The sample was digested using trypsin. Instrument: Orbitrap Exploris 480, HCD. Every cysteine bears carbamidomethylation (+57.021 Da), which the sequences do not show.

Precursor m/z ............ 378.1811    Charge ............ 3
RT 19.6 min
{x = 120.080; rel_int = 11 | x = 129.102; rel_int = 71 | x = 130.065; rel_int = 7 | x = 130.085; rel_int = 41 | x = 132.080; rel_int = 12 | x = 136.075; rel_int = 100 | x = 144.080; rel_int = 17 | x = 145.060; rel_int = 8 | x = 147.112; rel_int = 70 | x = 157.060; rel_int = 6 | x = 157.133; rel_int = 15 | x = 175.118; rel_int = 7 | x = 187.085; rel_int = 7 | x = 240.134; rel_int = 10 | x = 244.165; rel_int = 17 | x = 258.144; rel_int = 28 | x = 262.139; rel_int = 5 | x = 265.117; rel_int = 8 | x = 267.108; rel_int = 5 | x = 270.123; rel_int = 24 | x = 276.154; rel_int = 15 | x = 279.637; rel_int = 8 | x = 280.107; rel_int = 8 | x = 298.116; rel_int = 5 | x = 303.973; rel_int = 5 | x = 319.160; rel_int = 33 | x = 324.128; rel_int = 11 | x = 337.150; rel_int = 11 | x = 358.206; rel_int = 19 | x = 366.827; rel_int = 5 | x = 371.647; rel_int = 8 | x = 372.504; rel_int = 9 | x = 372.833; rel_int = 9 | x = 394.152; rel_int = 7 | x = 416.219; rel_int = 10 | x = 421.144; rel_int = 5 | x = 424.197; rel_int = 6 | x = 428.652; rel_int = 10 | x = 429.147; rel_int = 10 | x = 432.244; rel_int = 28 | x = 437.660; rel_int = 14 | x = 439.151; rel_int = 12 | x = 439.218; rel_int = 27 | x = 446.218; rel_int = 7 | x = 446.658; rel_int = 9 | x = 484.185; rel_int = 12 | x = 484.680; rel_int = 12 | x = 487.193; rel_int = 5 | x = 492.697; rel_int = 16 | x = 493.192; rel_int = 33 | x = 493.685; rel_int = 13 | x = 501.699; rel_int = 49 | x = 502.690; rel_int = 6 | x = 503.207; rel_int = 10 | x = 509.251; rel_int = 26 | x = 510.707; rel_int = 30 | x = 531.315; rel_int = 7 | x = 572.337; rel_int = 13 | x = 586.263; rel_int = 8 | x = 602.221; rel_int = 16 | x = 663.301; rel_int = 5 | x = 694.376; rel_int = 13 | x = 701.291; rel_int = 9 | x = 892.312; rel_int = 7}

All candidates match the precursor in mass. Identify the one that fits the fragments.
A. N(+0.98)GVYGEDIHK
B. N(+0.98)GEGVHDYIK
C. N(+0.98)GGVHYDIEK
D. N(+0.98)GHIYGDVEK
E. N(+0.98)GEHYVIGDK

Candidate E. In terms of matched b and y ions, the counts are 2 for A, 3 for B, 3 for C, 4 for D and 11 for E.

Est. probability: 99%
Ions assigned: 147.112: y1, 262.139: y2, 319.160: y3, 432.244: y4, 531.315: y5, 694.376: y6, 416.219: y7++, 509.251: y9++, 439.151: b4, 602.221: b5, 701.291: b6, 129.102: y1-H2O, 130.085: y1-NH3, 421.144: b4-H2O, 145.060: a2, 372.504: prec-NH3+++, 324.128: GEH internal, 487.193: GEHY internal, 136.075: imm. Y